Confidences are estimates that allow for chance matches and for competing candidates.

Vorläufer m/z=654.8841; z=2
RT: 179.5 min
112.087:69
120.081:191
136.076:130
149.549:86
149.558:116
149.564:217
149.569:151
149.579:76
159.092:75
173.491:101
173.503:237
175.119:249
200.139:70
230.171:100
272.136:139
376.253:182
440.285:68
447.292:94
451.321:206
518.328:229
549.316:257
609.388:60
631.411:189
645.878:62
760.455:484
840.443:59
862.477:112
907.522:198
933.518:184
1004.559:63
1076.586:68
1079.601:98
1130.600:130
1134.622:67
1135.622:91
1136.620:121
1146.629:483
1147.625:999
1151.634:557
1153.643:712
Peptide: [TMTpro]-AAALEFLNR
Certainty: secure
Precursor error: +1.1 ppm
Explained intensity: 34%
Backbone bonds with an ion: 7 of 8
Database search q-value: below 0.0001
Taxon: Mus musculus
Marked peaks: 112.087 = imm. R-NH3, 120.081 = imm. F, 175.119 = y1, 272.136 = y2-NH3, 376.253 = b1, 447.292 = b2, 518.328 = b3, 549.316 = y4, 631.411 = b4, 645.878 = precursor-H2O++, 760.455 = b5, 862.477 = y7, 907.522 = b6, 933.518 = y8

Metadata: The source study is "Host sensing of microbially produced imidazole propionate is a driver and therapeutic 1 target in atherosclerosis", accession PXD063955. The specimen is from Mus musculus. The digesting enzyme was trypsin. Data were collected with HCD fragmentation on Orbitrap Fusion.